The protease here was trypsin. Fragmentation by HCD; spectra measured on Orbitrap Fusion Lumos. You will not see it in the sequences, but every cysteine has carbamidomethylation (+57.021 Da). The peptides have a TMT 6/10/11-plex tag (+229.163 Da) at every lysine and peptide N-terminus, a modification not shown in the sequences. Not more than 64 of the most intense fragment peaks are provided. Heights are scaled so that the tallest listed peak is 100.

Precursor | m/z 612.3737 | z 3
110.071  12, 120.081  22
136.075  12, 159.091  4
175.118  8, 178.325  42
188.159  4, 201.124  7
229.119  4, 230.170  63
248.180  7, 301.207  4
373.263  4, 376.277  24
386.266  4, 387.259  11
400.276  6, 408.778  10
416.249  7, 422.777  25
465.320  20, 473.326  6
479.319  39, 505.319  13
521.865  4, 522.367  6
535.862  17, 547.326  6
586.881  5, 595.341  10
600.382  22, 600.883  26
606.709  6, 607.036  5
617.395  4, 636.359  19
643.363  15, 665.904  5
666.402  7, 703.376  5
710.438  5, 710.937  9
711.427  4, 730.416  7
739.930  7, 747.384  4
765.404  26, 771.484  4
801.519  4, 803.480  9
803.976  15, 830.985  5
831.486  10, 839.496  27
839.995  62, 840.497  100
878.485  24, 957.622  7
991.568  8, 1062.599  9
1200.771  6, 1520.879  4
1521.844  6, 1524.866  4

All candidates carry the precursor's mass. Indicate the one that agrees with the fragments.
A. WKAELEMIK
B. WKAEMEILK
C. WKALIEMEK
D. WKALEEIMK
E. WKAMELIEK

C = WKALIEMEK.

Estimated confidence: confident
Marked peaks: 159.09 is Imm-W; 230.17 is cleaved tag; 376.28 is y1; 387.26 is b2²⁺; 416.25 is b1; 422.78 is b3²⁺; 479.32 is b4²⁺; 505.32 is y2; 535.86 is b5²⁺; 600.38 is b6²⁺; 600.88 is b6²⁺ isotope; 636.36 is y3; 665.90 is b7²⁺; 666.40 is b7²⁺ isotope; 710.44 is y8²⁺; 730.42 is b8²⁺; 747.38 is y4-H2O; 765.40 is y4; 878.49 is y5; 957.62 is b4; 991.57 is y6; 1062.60 is y7